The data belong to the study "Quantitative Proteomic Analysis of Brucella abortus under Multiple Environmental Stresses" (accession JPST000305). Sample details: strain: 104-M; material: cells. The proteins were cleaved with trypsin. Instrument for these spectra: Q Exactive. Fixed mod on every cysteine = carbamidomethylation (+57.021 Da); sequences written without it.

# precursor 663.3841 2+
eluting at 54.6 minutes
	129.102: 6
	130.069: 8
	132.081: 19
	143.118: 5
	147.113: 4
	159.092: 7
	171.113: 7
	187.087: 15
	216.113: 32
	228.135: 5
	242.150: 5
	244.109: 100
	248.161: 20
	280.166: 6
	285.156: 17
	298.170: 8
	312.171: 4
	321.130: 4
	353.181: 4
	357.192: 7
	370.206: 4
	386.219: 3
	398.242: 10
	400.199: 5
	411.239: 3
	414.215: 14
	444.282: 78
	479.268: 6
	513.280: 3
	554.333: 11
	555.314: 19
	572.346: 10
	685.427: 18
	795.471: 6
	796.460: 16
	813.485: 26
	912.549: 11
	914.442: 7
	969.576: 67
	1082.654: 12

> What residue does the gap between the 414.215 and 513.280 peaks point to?
Peak-to-peak difference 99.065; matches valine (V), residue mass 99.068.

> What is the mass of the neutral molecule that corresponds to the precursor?
Multiplying (m/z − 1.00728) by 2 gives a neutral mass of 1324.754 Da.

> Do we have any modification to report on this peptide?
No reportable modification.

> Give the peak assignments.
147.113 (y1) | 248.161 (y2) | 444.282 (y4) | 572.346 (y5) | 685.427 (y6) | 813.485 (y7) | 912.549 (y8) | 969.576 (y9) | 1082.654 (y10) | 244.109 (b2) | 357.192 (b3) | 414.215 (b4) | 513.280 (b5) | 129.102 (y1-H2O) | 554.333 (y5-H2O) | 555.314 (y5-NH3) | 795.471 (y7-H2O) | 796.460 (y7-NH3) | 398.242 (y7-H2O++) | 216.113 (a2) | 386.219 (a4) | 143.118 (internal-IG-CO) | 171.113 (internal-IG) | 228.135 (internal-VQ) | 242.150 (internal-QI) | 285.156 (internal-GVQ) | 159.092 (immonium W)

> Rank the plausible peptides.
GWIGVQIQPVTK [near certain]

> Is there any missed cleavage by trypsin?
Missed sites: 0.

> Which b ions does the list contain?
b2, b3, b4 and b5.

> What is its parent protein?
Probable periplasmic serine endoprotease DegP-like (htrA, P0C114), residues 310 to 321.

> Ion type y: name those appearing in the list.
y1, y2, y4, y5, y6, y7, y8, y9 and y10.